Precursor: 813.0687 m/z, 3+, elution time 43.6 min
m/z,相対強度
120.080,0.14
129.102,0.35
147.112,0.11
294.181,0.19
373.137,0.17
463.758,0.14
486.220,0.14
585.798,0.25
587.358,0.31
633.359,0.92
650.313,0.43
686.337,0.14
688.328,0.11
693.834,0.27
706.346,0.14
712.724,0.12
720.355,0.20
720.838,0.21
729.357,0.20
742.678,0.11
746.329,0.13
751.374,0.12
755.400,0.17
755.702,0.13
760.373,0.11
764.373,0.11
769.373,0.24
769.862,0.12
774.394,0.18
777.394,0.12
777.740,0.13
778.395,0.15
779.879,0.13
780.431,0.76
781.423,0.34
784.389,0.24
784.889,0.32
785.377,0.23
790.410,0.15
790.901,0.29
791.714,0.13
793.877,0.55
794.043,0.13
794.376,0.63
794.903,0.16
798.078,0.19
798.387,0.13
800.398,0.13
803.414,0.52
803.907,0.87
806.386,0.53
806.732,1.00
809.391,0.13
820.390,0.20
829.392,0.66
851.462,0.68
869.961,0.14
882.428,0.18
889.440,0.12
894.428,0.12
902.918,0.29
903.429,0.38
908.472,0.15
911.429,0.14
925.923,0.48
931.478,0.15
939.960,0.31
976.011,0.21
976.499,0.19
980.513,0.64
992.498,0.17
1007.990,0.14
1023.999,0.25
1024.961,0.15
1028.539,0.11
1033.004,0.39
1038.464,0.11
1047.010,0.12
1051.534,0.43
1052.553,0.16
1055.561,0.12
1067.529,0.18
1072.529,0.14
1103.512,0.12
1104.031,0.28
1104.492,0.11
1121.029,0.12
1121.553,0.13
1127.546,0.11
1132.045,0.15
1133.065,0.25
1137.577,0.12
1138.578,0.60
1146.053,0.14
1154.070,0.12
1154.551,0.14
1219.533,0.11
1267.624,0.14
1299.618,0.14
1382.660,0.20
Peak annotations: 147.112: y1 +K, 294.181: y2 +F, 633.359: y5 +PLE, 780.431: y6 +F, 851.462: y7 +A, 980.513: y8 +E, 1051.534: y9 +A, 1138.578: y10 +S, 1267.624: y11 +E, 1382.660: y12 +D, 820.390: y15²⁺ +GAE, 925.923: y17²⁺ +PN, 1121.029: y20²⁺ +KVY, 587.358: b5, 463.758: b9²⁺, 1055.561: b10 +E, 585.798: b11²⁺ +D, 1299.618: b12 +E, 650.313: b12²⁺, 693.834: b13²⁺ +S, 729.357: b14²⁺ +A, 793.877: b15²⁺ +E, 829.392: b16²⁺ +A, 902.918: b17²⁺ +F, 1007.990: b19²⁺ +PL, 1072.529: b20²⁺ +E, 1146.053: b21²⁺ +F, 129.102: y1-H2O, 1121.553: y10-NH3, 781.423: b7-NH3, 720.355: b14-H2O²⁺, 720.838: b14-NH3²⁺, 894.428: b17-NH3²⁺, 373.137: int. GAED, 120.080: immonium F, 794.376: b15²⁺ isotope
Likeliest peptide: PVKVYPNGAEDESAEAFPLEFK, probability 99%
PTMs: none | Molecular formula: C112H165N25O36 | Theoretical neutral mass: 2436.1849 Da | Explained intensity: 47% | Bond coverage: 15 of 21 | Precursor neutral mass: 2436.184 Da

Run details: Which fragmentation method? HCD. Source: synthetic peptides.